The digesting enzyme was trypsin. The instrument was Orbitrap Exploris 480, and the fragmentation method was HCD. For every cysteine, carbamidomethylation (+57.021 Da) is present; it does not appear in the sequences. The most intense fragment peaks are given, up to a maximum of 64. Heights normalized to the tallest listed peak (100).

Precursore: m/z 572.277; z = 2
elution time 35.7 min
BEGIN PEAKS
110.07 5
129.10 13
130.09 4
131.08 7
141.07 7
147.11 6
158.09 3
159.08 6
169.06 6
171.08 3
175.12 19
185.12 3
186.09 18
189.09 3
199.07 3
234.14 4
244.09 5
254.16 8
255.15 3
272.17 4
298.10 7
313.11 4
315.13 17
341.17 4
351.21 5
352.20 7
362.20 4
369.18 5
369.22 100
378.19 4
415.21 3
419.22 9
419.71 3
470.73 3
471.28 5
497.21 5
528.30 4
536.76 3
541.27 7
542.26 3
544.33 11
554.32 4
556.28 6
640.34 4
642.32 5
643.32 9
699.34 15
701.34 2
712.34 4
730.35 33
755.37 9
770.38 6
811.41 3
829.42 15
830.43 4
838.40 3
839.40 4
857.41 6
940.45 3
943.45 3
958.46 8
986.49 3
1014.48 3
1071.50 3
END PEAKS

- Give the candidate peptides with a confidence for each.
  ANEVSSHGGASK (prob. 90%)

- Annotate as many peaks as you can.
  110.07 imm H, 129.10 y1-18, 130.09 y1-17, 147.11 y1, 158.09 a2, 169.06 b2-17, 186.09 b2, 234.14 y2, 298.10 b3-17, 315.13 b3, 362.20 y4, 415.21 y9(2+), 419.22 y5, 470.73 y10-18(2+), 536.76 y11(2+), 556.28 y6, 643.32 y7, 712.34 y8-18, 730.35 y8, 811.41 y9-18, 829.42 y9, 940.45 y10-18, 958.46 y10